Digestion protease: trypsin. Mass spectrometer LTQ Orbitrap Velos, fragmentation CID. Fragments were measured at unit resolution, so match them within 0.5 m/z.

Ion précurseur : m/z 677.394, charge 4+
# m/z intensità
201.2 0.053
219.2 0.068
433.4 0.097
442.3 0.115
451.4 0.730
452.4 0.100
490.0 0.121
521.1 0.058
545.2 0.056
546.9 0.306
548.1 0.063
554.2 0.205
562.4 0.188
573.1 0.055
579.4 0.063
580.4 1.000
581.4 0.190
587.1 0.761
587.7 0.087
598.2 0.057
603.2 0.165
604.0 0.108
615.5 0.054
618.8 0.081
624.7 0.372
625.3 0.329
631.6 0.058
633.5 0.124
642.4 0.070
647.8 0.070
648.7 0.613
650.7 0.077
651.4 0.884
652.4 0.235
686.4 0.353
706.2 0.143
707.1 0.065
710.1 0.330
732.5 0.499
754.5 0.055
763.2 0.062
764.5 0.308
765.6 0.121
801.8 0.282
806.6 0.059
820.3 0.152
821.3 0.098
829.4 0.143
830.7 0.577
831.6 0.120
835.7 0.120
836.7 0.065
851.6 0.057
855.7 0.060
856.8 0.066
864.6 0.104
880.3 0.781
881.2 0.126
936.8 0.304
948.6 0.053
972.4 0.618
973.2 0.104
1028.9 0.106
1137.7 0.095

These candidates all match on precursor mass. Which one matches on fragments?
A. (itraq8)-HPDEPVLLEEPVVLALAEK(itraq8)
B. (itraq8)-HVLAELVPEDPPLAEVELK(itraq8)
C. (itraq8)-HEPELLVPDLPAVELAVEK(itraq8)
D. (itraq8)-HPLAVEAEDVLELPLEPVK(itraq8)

Candidate A, (itraq8)-HPDEPVLLEEPVVLALAEK(itraq8).

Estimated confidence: 0.99
What each peak is: 433.4 (y1-18), 442.3 (b1), 451.4 (y1), 452.4 (y1 13C), 546.9 (b7^2+), 562.4 (y2-18), 580.4 (y2), 581.4 (y2 13C), 603.2 (b8^2+), 633.5 (y3-18), 651.4 (y3), 652.4 (y3 13C), 732.5 (b10^2+), 764.5 (y4), 765.6 (y4 13C), 830.7 (b12^2+), 835.7 (y5), 836.7 (y5 13C), 855.7 (y13-18^2+), 864.6 (y13^2+), 880.3 (b13^2+), 936.8 (b14^2+), 948.6 (y6), 972.4 (b15^2+), 1028.9 (b16^2+)